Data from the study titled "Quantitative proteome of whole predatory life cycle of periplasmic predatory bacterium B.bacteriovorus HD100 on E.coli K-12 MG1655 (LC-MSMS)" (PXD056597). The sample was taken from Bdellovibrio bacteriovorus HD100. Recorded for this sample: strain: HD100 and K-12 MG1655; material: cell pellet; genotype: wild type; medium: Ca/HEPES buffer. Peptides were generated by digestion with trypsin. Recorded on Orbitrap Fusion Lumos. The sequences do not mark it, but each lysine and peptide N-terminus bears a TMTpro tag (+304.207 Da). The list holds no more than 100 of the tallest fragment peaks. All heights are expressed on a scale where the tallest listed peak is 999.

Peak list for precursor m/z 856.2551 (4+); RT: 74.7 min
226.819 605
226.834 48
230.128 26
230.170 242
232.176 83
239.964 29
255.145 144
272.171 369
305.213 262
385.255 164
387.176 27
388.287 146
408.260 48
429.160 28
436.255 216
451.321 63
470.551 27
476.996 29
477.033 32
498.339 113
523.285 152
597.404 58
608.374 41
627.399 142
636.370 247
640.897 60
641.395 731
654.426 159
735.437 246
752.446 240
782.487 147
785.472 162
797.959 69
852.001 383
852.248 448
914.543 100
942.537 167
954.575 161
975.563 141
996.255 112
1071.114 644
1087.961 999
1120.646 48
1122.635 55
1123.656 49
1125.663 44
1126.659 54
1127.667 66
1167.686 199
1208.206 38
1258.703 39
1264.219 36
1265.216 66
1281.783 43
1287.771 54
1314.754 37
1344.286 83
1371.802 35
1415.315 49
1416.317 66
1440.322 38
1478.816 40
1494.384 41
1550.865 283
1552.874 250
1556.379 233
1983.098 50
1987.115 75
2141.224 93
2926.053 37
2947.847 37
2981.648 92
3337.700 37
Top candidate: MSLVNKPSEDIKVNATQGVIIPR, probability 0.99
Mods: only the fixed ones; Formula: C133[13C]21H264N34[15N]6O43S; Calculated monoisotopic mass: 3420.9948 Da; Precursor error: -1.0 ppm; Intensity explained: 58%; Bonds covered: 15 of 22; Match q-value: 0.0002; Protein match: Beta sliding clamp (dnaN, Q6MRS0); Protein positions: 177-199; Measured neutral mass: 3420.991 Da; Stretches of unproven order: N5-K6, P7-E9, D10-K12, A15-T16, P22-R23
Annotated peaks: 641.395 b6(2+); 1071.114 y17(2+); 852.248 precursor-NH3(4+) iso1; 852.001 precursor-NH3(4+); 272.171 y2; 305.213 tag ion; 636.370 b3; 735.437 b4; 752.446 b12(3+); 436.255 b1; 1167.686 y11; 942.537 b18(3+); 385.255 y3; 785.472 b13(3+); 954.575 y9; 654.426 y6; 523.285 b2; 782.487 y7; 255.145 y2-NH3; 975.563 b19(3+); 498.339 y4; 996.255 y22(3+); 914.543 y14(2+); 2141.224 y17; 1344.286 y19(2+); 797.959 b9(2+); 597.404 y5; 408.260 a1; 1281.783 b6; 608.374 a3; 429.160 int. PSED